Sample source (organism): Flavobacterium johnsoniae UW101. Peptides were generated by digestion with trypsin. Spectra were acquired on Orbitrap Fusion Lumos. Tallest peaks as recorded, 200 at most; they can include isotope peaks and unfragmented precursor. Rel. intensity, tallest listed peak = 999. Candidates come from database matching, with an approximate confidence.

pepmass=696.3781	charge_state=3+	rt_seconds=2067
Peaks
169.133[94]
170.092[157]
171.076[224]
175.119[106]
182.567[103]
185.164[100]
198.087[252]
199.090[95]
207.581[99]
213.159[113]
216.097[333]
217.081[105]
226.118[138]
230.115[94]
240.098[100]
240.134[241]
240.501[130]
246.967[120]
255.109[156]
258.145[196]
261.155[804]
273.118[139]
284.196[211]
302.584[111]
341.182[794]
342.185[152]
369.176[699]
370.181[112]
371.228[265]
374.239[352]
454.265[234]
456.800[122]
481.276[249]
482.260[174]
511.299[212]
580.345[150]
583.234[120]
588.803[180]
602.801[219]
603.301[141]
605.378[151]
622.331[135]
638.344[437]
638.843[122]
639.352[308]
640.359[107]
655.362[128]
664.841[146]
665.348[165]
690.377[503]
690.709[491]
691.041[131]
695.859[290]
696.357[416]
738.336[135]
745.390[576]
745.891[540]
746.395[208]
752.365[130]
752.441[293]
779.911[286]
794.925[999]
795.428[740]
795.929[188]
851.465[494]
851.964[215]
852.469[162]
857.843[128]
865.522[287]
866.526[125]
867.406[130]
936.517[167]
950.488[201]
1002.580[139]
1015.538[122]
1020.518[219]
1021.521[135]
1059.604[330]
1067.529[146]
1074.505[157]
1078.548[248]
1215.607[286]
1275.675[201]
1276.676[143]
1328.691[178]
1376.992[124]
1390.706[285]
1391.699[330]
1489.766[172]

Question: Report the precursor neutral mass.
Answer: The neutral mass is 2086.112 Da, from (m/z − 1.00728) × 3.

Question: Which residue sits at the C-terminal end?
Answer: Residue: lysine (K).

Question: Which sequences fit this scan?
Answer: QSGLIVVDSEGHLIQHINK (confidence 99%)

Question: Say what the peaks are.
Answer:
261.155  y2 +NK
374.239  y3 +I
511.299  y4 +H
752.441  y6 +IQ
865.522  y7 +L
1002.580  y8 +H
1059.604  y9 +G
1275.675  y11 +SE
638.344  y11(2+)
1390.706  y12 +D
1489.766  y13 +V
745.390  y13(2+)
794.925  y14(2+) +V
851.465  y15(2+) +I
936.517  y17(2+) +GL
216.097  b2 +QS
273.118  b3 +G
622.331  y5-NH3
198.087  b2-H2O
255.109  b3-H2O
369.176  b4-NH3
481.276  b5-H2O
482.260  b5-NH3
580.345  b6-H2O
1067.529  b11-H2O
602.801  b12-H2O(2+)
779.911  b15-H2O(2+)
690.377  precursor-H2O(3+)
185.164  int. IV-CO
213.159  int. IV
217.081  int. SE
240.134  int. SGL-H2O
258.145  int. SGL
284.196  int. GLI
371.228  int. SGLI
370.181  b4-NH3 M+1
603.301  b12-H2O(2+) M+1
638.843  y11(2+) M+1
690.709  precursor-H2O(3+) M+1
691.041  precursor-H2O(3+) M+2
745.891  y13(2+) M+1
746.395  y13(2+) M+2
795.428  y14(2+) M+1
795.929  y14(2+) M+2
851.964  y15(2+) M+1
852.469  y15(2+) M+2
866.526  y7 M+1
1276.676  y11 M+1
1391.699  y12 M+1

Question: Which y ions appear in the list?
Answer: y2, y3, y4, y6, y7, y8, y9, y11, y12, y13, y14, y15 and y17.

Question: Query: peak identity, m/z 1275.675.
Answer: Identity of m/z 1275.675: y11 - the last 11 residues (SEGHLIQHINK), charge 1+.

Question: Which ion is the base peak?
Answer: The identity of the m/z 794.925 peak is y14(2+): the last 14 residues (VVDSEGHLIQHINK), charge 2+.